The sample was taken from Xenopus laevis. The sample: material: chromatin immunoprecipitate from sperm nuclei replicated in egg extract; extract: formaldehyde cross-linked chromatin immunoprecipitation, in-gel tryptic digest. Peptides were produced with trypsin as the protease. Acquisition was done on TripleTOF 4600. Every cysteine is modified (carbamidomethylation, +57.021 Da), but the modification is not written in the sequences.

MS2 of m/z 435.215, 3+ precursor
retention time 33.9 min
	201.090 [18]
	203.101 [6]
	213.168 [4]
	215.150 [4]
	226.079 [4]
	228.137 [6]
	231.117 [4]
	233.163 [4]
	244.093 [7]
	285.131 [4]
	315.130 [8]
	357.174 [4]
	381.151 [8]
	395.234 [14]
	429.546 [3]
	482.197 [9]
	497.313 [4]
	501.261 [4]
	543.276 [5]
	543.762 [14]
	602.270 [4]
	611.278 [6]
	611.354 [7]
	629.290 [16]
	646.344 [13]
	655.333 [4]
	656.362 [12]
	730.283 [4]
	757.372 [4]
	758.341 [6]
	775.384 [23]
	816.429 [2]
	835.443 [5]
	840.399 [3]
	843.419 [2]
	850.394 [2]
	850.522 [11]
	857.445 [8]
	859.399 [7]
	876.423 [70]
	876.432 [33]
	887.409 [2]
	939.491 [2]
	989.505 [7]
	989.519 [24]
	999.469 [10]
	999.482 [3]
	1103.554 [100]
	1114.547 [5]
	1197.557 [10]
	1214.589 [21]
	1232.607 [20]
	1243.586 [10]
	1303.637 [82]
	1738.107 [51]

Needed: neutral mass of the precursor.
Computed: 1302.623 Da. Method: (m/z − 1.00728) × 3.

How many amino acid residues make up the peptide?
Residue count: 11.

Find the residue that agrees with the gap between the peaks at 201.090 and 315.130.
The gap amounts to 114.040; the matching residue is asparagine (N) at residue mass 114.043.

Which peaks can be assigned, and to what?
y(3) +FTK 395.234
y(5) +NH 646.344
y(6) +E 775.384
y(7) +T 876.423
y(8) +I 989.505
y(9) +N 1103.554
y(10) +E 1232.607
b(2) +AE 201.090
b(3) +N 315.130
y(6)-18 757.372
y(6)-17 758.341
y(7)-17 859.399
y(9)-18^2 543.276
y(9)-17^2 543.762
y(10)-18 1214.589
prec-17^3 429.546
prec 1303.637
internal-NI 228.137
internal-EN 244.093

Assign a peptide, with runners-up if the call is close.
AENITENHFTK - 99%

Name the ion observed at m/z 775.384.
The ion y(6) accounts for m/z 775.384: the last 6 residues (ENHFTK), charge 1+.